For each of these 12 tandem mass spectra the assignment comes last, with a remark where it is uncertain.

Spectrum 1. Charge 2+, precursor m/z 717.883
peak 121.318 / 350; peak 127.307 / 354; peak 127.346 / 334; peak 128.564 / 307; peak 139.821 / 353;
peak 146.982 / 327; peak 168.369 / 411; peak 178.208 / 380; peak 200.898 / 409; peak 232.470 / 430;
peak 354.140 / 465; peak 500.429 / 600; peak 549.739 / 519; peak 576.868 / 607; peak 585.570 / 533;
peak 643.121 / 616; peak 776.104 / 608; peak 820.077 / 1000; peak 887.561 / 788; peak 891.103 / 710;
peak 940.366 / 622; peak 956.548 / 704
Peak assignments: none made
Leading candidate: no peptide assigned

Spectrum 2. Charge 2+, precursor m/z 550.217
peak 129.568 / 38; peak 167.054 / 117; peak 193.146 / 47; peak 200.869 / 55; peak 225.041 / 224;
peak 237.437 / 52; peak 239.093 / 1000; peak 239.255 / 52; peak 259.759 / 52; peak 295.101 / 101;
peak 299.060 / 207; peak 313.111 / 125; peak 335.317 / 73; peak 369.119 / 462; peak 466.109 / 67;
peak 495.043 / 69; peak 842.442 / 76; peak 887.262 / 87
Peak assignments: 295.10 y2
Leading candidate: DKDDSLMEM(ox)
ID confidence: 0.20
Next best: DKDDSLM(ox)EM - 0.15; something unlisted - 0.65
Too few site-determining ions to place the modification firmly.

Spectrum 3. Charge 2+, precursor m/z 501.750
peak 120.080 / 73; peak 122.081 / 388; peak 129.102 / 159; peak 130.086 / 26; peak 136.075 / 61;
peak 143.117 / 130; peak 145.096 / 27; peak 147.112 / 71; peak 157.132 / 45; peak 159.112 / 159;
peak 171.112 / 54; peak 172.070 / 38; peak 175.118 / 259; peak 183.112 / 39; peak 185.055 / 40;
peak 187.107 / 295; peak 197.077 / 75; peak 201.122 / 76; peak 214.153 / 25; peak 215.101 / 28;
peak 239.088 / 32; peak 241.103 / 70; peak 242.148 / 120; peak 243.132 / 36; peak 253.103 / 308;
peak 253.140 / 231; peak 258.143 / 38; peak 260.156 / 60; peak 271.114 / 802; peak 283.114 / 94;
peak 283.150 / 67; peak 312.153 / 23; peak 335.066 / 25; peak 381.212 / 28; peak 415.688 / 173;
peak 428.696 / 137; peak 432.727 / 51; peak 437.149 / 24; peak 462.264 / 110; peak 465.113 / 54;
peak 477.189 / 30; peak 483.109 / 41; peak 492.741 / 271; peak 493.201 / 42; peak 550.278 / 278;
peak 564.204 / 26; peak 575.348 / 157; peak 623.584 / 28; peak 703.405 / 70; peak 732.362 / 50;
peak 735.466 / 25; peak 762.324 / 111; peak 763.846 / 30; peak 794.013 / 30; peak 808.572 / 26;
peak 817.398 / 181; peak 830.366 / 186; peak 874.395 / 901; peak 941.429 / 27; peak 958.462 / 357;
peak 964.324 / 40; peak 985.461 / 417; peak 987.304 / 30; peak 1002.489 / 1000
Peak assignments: none made
Leading candidate: no reliable match

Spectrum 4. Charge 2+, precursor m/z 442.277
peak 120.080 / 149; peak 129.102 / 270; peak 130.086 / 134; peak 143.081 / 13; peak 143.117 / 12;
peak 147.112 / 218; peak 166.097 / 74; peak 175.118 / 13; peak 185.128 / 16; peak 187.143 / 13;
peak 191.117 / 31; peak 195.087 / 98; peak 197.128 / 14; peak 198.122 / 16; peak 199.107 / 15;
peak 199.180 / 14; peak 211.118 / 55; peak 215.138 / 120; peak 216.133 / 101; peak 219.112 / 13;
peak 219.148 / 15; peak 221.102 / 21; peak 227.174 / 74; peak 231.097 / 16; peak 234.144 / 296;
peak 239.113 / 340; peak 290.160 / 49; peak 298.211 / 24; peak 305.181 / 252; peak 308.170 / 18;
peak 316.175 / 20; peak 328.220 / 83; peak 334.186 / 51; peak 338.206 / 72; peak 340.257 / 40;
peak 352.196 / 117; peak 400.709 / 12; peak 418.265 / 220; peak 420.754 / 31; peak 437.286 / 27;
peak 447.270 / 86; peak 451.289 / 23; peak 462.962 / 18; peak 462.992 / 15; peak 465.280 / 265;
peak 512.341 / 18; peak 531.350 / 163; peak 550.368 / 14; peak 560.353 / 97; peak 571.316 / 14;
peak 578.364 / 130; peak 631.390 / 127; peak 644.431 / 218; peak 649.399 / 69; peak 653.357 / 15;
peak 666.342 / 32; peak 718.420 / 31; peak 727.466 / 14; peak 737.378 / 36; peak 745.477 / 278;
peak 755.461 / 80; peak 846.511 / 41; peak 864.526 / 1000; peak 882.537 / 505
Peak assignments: none made
Leading candidate: no reliable match

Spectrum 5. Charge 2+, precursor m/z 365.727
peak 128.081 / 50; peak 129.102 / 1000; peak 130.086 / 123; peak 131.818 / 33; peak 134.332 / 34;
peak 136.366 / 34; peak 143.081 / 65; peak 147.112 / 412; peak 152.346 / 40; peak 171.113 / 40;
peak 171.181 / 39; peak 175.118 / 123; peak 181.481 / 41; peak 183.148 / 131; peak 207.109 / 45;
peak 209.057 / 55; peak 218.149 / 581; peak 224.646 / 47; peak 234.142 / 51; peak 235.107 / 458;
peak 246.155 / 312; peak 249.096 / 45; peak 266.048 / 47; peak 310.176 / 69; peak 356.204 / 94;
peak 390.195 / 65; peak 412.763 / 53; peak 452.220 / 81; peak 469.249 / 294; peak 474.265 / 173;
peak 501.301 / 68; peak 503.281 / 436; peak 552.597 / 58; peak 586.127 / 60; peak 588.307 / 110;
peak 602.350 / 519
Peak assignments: 147.11 y1 | 218.15 y2 | 390.20 y4 | 503.28 y5 | 602.35 y6 | 129.10 y1-H2O | 130.09 y1-NH3
Leading candidate: KVLGDAK
ID confidence: 0.90
Modified residues: none | Monoisotopic mass: 729.4385 Da | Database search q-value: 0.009 | Stretches of unproven order: G4-D5

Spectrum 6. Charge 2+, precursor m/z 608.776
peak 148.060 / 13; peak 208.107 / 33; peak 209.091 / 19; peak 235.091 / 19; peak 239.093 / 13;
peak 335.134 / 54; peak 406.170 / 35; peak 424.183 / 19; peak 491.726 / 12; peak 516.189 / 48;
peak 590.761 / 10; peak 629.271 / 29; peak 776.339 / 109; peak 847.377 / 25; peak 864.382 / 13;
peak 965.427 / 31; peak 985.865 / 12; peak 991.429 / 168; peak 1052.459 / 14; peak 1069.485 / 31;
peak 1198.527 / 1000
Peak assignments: 148.06 y1 | 1069.49 b9 | 1052.46 b9-NH3
Leading candidate: FHETPIQDTE
ID confidence: 0.25
Next best: something unlisted - 0.75

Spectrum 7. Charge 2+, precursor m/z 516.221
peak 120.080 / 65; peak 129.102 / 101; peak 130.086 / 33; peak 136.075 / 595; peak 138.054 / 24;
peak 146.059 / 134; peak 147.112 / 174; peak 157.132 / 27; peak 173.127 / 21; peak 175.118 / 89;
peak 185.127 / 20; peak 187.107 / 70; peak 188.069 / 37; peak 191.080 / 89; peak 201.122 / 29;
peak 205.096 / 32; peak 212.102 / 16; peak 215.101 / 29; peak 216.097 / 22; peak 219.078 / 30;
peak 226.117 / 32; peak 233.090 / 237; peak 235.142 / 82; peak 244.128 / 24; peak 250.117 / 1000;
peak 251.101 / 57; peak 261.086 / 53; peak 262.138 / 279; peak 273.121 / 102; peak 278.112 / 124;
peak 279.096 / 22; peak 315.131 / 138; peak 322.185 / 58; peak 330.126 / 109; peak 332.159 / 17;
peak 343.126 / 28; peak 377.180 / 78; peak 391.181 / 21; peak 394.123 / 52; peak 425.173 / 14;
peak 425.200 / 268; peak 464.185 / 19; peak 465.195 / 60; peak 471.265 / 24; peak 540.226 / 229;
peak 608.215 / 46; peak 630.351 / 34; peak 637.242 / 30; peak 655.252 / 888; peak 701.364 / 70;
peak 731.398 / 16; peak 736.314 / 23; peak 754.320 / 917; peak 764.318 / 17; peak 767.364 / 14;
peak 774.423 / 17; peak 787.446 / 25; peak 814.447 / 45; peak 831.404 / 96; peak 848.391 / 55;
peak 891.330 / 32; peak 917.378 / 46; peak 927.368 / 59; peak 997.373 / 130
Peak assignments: none made
Leading candidate: unidentified

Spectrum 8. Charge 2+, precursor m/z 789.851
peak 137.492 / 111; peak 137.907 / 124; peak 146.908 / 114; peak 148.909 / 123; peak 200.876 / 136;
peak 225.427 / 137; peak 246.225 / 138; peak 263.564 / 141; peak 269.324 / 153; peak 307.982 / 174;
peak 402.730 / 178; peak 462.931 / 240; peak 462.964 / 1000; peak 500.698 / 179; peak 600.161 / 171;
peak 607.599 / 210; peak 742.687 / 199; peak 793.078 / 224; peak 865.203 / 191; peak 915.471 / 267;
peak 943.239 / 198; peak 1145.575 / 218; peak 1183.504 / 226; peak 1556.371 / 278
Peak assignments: 915.47 y9
Leading candidate: EGDSM(ox)QVDSPAAVEK
ID confidence: 0.60
Next best: something unlisted - 0.40

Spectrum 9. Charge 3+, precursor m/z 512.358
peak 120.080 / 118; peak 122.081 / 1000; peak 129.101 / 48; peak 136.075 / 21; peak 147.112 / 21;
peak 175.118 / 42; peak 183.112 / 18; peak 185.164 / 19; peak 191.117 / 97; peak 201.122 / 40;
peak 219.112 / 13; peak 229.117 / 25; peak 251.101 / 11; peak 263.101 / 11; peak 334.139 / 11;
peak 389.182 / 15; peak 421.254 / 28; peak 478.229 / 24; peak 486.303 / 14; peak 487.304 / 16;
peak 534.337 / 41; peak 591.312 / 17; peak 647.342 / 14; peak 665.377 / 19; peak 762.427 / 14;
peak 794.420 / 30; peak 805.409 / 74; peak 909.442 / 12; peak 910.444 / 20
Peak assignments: none made
Leading candidate: unidentified

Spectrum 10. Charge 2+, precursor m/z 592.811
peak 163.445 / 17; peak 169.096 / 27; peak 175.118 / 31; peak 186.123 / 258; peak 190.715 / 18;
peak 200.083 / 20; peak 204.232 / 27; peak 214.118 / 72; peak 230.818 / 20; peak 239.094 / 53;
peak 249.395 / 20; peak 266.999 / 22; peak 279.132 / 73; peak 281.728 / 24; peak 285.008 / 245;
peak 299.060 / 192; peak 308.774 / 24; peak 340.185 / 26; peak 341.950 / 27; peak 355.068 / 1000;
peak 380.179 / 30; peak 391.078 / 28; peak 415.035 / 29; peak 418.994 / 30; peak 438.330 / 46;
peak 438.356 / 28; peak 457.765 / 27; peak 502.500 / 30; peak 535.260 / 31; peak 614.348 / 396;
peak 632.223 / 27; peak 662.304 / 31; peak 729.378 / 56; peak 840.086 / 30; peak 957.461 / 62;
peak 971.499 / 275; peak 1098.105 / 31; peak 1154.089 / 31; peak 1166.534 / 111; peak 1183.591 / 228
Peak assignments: none made
Leading candidate: unassigned

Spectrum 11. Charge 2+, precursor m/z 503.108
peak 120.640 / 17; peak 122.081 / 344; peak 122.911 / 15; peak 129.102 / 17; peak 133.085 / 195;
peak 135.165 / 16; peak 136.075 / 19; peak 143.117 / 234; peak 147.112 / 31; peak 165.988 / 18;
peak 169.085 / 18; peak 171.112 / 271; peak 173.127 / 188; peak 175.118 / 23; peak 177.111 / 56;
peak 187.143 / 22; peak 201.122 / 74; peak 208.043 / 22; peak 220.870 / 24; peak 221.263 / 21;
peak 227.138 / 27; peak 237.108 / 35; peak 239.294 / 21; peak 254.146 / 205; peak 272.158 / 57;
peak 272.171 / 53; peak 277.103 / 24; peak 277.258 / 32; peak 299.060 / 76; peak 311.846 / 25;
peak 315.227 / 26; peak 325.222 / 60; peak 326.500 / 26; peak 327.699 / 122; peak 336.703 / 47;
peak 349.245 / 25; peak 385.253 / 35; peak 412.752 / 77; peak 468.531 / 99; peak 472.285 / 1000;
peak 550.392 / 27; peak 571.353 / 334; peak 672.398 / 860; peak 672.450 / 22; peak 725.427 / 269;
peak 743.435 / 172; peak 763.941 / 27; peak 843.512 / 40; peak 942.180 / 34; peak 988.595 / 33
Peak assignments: none made
Leading candidate: unassigned

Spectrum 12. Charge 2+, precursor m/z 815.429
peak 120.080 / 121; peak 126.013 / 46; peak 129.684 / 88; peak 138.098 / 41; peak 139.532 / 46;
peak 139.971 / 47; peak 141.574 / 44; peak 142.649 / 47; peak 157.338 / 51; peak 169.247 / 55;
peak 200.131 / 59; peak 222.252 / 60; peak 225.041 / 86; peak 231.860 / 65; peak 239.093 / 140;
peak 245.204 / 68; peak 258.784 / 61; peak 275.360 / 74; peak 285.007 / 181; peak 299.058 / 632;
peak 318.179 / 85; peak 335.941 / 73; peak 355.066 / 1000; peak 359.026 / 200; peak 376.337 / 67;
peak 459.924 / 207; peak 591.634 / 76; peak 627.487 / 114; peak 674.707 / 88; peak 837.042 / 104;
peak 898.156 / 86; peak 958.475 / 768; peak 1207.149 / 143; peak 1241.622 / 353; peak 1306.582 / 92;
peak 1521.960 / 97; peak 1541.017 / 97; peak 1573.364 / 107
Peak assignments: 958.48 y10 | 1241.62 y13 | 318.18 b3 | 120.08 F immonium
Leading candidate: LGFAPSVPDSPVSAGTK
ID confidence: 0.60
Next best: something unlisted - 0.40

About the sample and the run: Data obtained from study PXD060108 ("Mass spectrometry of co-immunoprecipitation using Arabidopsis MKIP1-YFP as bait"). The biological material was derived from Arabidopsis thaliana. The digesting enzyme was trypsin. Spectra were acquired on Q Exactive. Fragment peaks have been charge-reduced to 1+ wherever their charge could be determined.